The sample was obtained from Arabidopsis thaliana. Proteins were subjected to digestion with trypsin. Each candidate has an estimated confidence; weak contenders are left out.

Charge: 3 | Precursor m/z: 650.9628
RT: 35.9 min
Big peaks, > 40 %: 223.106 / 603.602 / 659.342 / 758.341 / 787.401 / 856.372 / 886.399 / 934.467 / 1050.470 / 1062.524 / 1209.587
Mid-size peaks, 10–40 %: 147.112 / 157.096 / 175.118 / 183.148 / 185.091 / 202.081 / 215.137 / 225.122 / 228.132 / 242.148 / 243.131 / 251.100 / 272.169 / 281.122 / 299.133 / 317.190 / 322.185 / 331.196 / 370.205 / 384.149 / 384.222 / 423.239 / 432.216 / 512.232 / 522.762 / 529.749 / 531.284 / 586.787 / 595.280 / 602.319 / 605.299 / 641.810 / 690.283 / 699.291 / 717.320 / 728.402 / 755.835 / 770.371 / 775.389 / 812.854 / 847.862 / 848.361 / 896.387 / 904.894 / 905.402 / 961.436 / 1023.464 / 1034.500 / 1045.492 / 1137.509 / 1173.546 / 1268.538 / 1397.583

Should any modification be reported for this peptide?
Nope.

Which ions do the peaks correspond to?
y1 +R 175.118, y2 +F 322.185, y5 +GSE 595.280, y6 +Y 758.341, y7 +Q 886.399, y8 +H 1023.464, y8^2 512.232, y9 +N 1137.509, y10 +M 1268.538, y11 +E 1397.583, y11^2 699.291, y12^2 +I 755.835, y13^2 +N 812.854, y14^2 +S 856.372, y15^2 +P 904.894, y15^3 603.602, y11-18^2 690.283, y14-17^2 847.862, y15-17^2 896.387, int(PSN-18) 281.122, int(PSN) 299.133, y15^2 iso1 905.402

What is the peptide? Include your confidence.
AAPSNIEMNHQYGSEFR 0.99